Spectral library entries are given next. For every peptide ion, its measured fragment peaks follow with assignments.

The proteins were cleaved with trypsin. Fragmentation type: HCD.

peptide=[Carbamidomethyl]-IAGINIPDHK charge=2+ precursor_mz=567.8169
84.045 292
84.081 312 imm(K-17)
86.097 219 imm(L/I)
92.680 45
98.097 96
101.071 227
102.055 63
110.071 242 imm(H)
129.066 56
129.102 247 y1-18
130.087 35 y1-17
138.091 557
143.118 999 a1
145.061 54
147.113 75 y1
166.086 92
187.072 72
200.139 102
201.124 81
202.082 438
214.155 380 a2
240.134 51
242.149 214 b2
251.113 322
258.109 75
258.145 104
266.160 48 y2-18
267.134 452
273.155 461
276.155 57
284.171 168 y2
285.154 38 internal-GIN
299.171 163 b3
301.150 273
338.176 125
339.169 46
346.690 89
350.145 41 internal-PDH
356.192 46 internal-AGIN
364.197 155
374.203 86
384.186 128
386.204 46
387.187 68
402.200 262
402.707 47
404.213 35
437.724 45
478.240 62 y4-18
492.254 62
493.240 176
496.251 229 y4
510.266 236
517.297 112
549.265 53
646.341 81
675.344 140
703.361 308
723.373 78 y6
774.399 152
803.400 56
885.426 42
893.482 229 y8
964.517 104 y9
Estimated confidence: 85%

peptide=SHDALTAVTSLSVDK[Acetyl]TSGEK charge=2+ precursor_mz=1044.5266
147.113 61 y1
195.088 58
197.103 117 a2
207.087 63 b2-18
208.072 160
225.098 890 b2
253.092 83 internal-HD
272.160 34 internal-K[Acetyl]T
286.140 73 internal-DK[Acetyl]
322.115 164 b3-18
324.129 58 internal-HDA
333.178 110 y3
340.125 867 b3
352.124 322
383.168 77 a4
393.152 54 b4-18
411.162 999 b4
420.207 268 y4
454.229 69
496.250 219 a5
506.236 84 b5-18
521.256 292 y5
524.246 629 b5
565.241 82
581.265 58
607.281 261 b6-18
625.293 343 b6
660.312 66
678.320 424 b7-18
682.320 35
691.361 461 y6
696.329 500 b7
714.913 56
767.405 57 a8
777.387 94 b8-18
795.399 610 b8
806.390 364 y7
878.436 106 b17^2
896.447 185 b9
905.454 204 y8
948.465 65
965.474 62 b10-18
983.468 70
992.488 556 y9
1035.524 183 precursor-18^2
1036.022 257 precursor-18^2 iso1
1078.552 151 b11-18
1096.567 96 b11
1105.572 214 y10
1183.598 67 b12
1192.601 391 y11
1229.591 35
1264.663 35
1293.653 826 y12
1392.719 470 y13
1397.696 75 b14
1428.809 127
1454.855 426
1463.756 429 y14
1564.804 577 y15
1583.779 64
1677.880 159 y16
1748.933 94 y17
1863.936 166 y18
Estimated confidence: 90%